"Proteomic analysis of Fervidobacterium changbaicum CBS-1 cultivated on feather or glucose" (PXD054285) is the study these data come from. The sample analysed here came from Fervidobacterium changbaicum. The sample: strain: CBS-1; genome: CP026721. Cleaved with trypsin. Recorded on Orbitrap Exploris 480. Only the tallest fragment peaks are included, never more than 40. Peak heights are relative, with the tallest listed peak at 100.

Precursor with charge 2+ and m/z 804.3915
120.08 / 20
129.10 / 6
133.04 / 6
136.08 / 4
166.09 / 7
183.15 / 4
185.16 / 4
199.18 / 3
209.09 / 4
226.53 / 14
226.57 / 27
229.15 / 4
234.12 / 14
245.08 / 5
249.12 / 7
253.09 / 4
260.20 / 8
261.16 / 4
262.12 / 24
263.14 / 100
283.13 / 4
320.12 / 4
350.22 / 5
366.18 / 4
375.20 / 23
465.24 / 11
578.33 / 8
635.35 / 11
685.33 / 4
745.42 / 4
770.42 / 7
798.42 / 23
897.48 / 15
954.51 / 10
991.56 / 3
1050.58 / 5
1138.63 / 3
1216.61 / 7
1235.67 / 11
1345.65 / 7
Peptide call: VLHDLGYVGFDEPF (99%)
Modified residues: none; Chemical formula: C77H106N16O22; Monoisotopic mass: 1606.7668 Da; Precursor mass error: +1.0 ppm; Share of listed intensity explained: 58%; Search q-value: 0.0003; Source protein: Leucine--tRNA ligase (leuS, A0ABX5QTT4); Taxon: Fervidobacterium changbaicum; Measured neutral mass: 1606.768 Da; Residues whose order the peaks leave open: V1-H3, F10-D11
Identified fragments: 166.09 is y1 +F; 263.14 is y2 +P; 350.22 is b3 +VLH; 465.24 is b4 +D; 578.33 is b5 +L; 635.35 is b6 +G; 798.42 is b7 +Y; 897.48 is b8 +V; 954.51 is b9 +G; 1216.61 is b11 +FD; 1345.65 is b12 +E; 185.16 is a2; 770.42 is a7; 245.08 is int DE; 253.09 is int HD; 320.12 is int GFD; 366.18 is int LHD; 120.08 is imm(F); 136.08 is imm(Y)